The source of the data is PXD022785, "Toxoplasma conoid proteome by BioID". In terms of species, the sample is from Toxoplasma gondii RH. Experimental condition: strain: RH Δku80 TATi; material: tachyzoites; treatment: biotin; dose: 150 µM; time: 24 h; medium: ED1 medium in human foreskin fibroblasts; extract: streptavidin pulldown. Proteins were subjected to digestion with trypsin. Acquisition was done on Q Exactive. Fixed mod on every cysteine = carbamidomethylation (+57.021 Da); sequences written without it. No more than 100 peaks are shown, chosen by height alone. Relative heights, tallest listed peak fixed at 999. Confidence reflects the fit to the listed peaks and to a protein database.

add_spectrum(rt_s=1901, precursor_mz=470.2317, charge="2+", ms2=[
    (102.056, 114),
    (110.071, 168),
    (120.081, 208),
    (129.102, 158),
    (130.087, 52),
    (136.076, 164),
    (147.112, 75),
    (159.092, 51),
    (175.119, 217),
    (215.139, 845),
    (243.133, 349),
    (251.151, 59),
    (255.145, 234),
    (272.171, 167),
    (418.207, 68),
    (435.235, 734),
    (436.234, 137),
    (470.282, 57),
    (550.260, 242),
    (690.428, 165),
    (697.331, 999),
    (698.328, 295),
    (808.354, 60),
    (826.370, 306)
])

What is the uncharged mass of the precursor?
938.449 Da; that is (m/z − 1.00728) times 2.

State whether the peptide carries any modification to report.
No.

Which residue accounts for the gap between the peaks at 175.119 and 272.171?
The gap amounts to 97.052; the matching residue is proline (P) at residue mass 97.053.

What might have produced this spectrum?
LEFDYPR, 0.99

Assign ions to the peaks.
ion	m/z
y1	175.119
y2	272.171
y3	435.235
y4	550.260
y5	697.331
y6	826.370
b2	243.133
y2-NH3	255.145
y3-NH3	418.207
y6-H2O	808.354
a2	215.139
E immonium	102.056
F immonium	120.081
Y immonium	136.076
y5 isotope	698.328

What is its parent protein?
Guanidine nucleotide exchange factor, putative (BN1205_003150, A0A0F7V7J5), residues 1034 to 1040; the same sequence is also encoded elsewhere (other genes: 1).

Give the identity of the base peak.
The peak at m/z 697.331 comes from y5, that is, the last 5 residues (FDYPR), charge 1+.

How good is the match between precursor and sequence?
A theoretical m/z of 470.2322 puts the error at -1.0 ppm.